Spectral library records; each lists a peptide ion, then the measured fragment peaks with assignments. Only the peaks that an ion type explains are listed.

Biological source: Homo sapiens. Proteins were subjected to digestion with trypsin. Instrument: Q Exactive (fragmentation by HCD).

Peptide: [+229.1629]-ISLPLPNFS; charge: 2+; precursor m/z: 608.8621
120.081 55 imm F
183.150 4 int(LP-CO)
184.108 13 int(PN-CO)
211.145 2 int(LP)
212.103 69 int(PN)
230.171 21 intact tag
234.124 9 int(NF-CO)
253.118 7 y(2)
262.119 6 int(NF)
315.259 12 a(1)
343.255 22 b(1)
349.150 1 y(3)-H2O
359.172 11 int(PNF)
402.292 4 a(2)
412.277 5 b(2)-H2O
430.287 44 b(2)
446.202 1 y(4)-H2O
447.190 5 y(4)-NH3
464.214 7 y(4)
515.376 19 a(3)
525.361 16 b(3)-H2O
543.371 100 b(3)
640.425 27 b(4)
725.513 27 a(5)
753.508 55 b(5)
936.605 2 a(7)
964.605 6 b(7)
Confidence: 99%

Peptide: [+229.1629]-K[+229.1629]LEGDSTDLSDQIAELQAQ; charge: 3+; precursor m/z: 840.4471
101.071 17 imm Q
102.055 10 imm E
147.077 27 y(1)
200.104 7 y(2)-H2O
201.087 16 y(2)-NH3
203.067 7 int(DS)
218.114 19 y(2)
230.171 29 intact tag
242.150 14 int(QI)
244.093 10 int(DQ)
328.162 9 y(3)-H2O
501.306 25 b(5) 2+
652.860 100 b(8) 2+
709.404 46 b(9) 2+
743.914 8 b(10)-H2O 2+
752.918 25 b(10) 2+
801.428 12 b(11)-H2O 2+
810.432 82 b(11) 2+
865.458 8 b(12)-H2O 2+
874.462 90 b(12) 2+
931.005 12 b(13) 2+
966.526 9 b(14) 2+
1001.609 8 b(5)
1304.710 8 b(8)
Confidence: 99%

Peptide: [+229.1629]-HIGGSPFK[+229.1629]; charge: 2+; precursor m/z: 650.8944
110.072 22 imm H
230.171 100 intact tag
339.235 20 a(1)
367.230 62 b(1)
376.276 25 y(1)
452.321 7 a(2)
480.314 19 b(2)
523.347 3 y(2)
537.338 6 b(3)
594.358 9 b(4)
620.398 37 y(3)
641.889 1 parent-H2O 2+
653.392 7 a(5)
663.375 6 b(5)-H2O
681.390 10 b(5)
707.432 9 y(4)
764.454 9 y(5)
821.473 41 y(6)
934.558 30 y(7)
Confidence: 99%

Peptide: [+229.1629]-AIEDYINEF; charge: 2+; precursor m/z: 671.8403
102.056 14 imm E
120.081 47 imm F
136.076 42 imm Y
166.087 14 y(1)
216.099 9 int(NE-CO)
226.083 8 int(NE-H2O)
228.136 3 int(IN)
230.171 28 intact tag
244.093 9 int(NE)
273.214 3 a(1)
277.119 10 y(2)-H2O
301.208 12 b(1)
386.299 3 a(2)
414.291 12 b(2)
543.336 9 b(3)
658.363 100 b(4)
793.432 17 a(5)
821.427 48 b(5)
906.519 4 a(6)
934.511 8 b(6)
1031.520 4 b(7)-NH3
1048.544 3 b(7)
Confidence: 99%